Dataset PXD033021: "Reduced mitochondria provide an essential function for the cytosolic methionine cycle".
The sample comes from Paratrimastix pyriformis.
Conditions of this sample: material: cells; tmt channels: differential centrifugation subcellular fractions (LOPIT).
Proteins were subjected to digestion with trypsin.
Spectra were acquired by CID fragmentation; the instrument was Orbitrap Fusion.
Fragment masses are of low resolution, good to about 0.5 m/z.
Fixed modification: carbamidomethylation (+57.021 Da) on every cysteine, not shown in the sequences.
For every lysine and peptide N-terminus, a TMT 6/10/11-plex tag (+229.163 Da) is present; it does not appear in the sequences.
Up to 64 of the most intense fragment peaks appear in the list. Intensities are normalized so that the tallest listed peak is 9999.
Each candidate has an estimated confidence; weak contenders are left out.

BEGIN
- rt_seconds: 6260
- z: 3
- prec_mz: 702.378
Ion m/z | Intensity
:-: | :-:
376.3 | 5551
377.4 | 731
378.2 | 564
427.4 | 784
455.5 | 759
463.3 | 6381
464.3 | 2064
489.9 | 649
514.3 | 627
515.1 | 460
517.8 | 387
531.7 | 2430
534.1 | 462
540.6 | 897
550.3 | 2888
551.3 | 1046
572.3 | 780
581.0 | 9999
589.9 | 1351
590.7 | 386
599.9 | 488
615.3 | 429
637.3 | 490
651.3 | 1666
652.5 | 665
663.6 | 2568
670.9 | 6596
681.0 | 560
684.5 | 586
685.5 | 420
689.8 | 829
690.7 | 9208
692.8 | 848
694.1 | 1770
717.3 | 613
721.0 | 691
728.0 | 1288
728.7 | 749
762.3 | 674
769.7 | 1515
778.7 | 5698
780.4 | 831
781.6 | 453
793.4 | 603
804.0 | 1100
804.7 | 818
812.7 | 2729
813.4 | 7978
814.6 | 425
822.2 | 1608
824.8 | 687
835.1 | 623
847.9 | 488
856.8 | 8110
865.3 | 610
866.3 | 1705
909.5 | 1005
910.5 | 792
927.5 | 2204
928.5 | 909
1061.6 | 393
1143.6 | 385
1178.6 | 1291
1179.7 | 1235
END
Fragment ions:
376.3: y1 +K
463.3: y2 +S
550.3: y3 +S
651.3: y4 +T
780.4: y5 +E
927.5: y6 +F
599.9: y9 2+ +ATV
793.4: b5
489.9: b7 2+ +NA
540.6: b8 2+ +T
1178.6: b9 +V
589.9: b9 2+
663.6: b10 2+ +F
728.0: b11 2+ +E
778.7: b12 2+ +T
822.2: b13 2+ +S
762.3: y5-H2O
909.5: y6-H2O
1061.6: b8-H2O
581.0: b9-H2O 2+
769.7: b12-H2O 2+
856.8: y14 2+ or b14-H2O 2+
377.4: y1 13C
551.3: y3 13C
781.6: y5 13C
928.5: y6 13C
Possible sequences:
1. YAETVNATVFETSSK [99%]
PTMs: only the fixed ones
Chemical formula: C88[13C]8H151N19[15N]2O31
Monoisotopic mass: 2104.1094 Da
Intensity explained: 53%
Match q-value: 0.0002
Protein match: Ras-related protein Rab-24 (PAPYR_10493, A0ABQ8U8H4)
Location: 178-192
Observed mass: 2104.112 Da
Stretches of unproven order: Y1-V5